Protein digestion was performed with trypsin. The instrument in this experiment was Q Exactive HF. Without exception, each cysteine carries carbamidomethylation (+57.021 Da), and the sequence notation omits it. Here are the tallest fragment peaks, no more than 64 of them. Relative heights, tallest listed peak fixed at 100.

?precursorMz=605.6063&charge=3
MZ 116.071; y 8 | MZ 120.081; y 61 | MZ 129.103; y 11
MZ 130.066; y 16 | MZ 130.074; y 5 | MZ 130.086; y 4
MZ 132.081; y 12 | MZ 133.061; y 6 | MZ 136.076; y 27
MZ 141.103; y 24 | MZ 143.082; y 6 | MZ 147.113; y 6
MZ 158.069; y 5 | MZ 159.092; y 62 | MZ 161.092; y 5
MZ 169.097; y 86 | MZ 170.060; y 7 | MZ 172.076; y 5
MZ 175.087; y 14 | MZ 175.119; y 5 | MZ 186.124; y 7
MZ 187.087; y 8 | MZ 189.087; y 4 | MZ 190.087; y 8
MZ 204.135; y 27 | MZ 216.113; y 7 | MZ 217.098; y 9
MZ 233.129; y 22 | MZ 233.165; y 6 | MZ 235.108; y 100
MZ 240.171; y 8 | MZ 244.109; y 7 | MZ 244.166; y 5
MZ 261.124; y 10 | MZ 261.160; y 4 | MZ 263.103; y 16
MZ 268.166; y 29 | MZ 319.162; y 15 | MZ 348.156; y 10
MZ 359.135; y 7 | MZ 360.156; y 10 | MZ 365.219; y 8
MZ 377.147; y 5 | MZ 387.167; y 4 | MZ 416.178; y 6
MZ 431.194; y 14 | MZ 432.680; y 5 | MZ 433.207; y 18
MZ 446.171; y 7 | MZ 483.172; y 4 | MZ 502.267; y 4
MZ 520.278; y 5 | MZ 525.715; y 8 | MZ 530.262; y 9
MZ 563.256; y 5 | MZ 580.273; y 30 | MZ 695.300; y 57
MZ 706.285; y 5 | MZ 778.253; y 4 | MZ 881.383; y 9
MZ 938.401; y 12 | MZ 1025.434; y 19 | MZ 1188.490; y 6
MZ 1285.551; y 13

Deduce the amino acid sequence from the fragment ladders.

Charge 3+ and m/z 605.6063 put the neutral mass of the precursor at 1813.797 Da.

y ions: C-terminus first, starting mass water plus a proton (19.018):
y1 147.113: +128.095 = K
y2 204.135: +57.022 = G
y3 319.162: +115.027 = D
y4 433.207: +114.045 = N
y5 580.273: +147.066 = F
y6 695.300: +115.027 = D
y7 881.383: +186.083 = W
y8 938.401: +57.018 = G
y9 1025.434: +87.033 = S
y10 1188.490: +163.056 = Y
y11 1285.551: +97.061 = P
Gap from the last y ion to MH+: 529.25 = unidentified residues

The b ions, taken from the N-terminus, build up from a proton (1.007):
b2 263.103: +262.096 = a gap, perhaps D + F, or M + M
b3 360.156: +97.053 = P
b4 431.194: +71.038 = A
b5 530.262: +99.068 = V

Reading, N- to C-terminus: [262.096]PAVPYSGWDFNDGK (unresolved stretches are given as masses).

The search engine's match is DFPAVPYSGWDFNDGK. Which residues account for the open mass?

- DF: calculated 262.095, observed 262.096
Its calculated mass is 1813.795 Da, and the precursor gives 1813.797.

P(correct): 99%
Labelled peaks: 120.081 -> F immonium | 129.103 -> y_1-H2O | 130.086 -> y_1-NH3 | 136.076 -> Y immonium | 141.103 -> internal-PA-CO | 147.113 -> y_1 | 159.092 -> W immonium | 169.097 -> internal-PA | 186.124 -> y_2-H2O | 204.135 -> y_2 | 216.113 -> internal-GW-CO | 233.129 -> internal-PY-CO | 235.108 -> a_2 | 244.109 -> internal-GW | 261.124 -> internal-PY | 263.103 -> b_2 | 268.166 -> internal-PAV | 319.162 -> y_3 | 348.156 -> y_6^2 | 359.135 -> internal-GWD | 360.156 -> b_3 | 365.219 -> internal-PAVP | 377.147 -> internal-DFN | 416.178 -> y_4-NH3 | 431.194 -> b_4 | 432.680 -> y_7-NH3^2 | 433.207 -> y_4 | 446.171 -> internal-SGWD | 502.267 -> a_5 | 530.262 -> b_5 | 580.273 -> y_5 | 695.300 -> y_6 | 706.285 -> internal-PYSGWD | 881.383 -> y_7 | 938.401 -> y_8 | 1025.434 -> y_9 | 1188.490 -> y_10 | 1285.551 -> y_11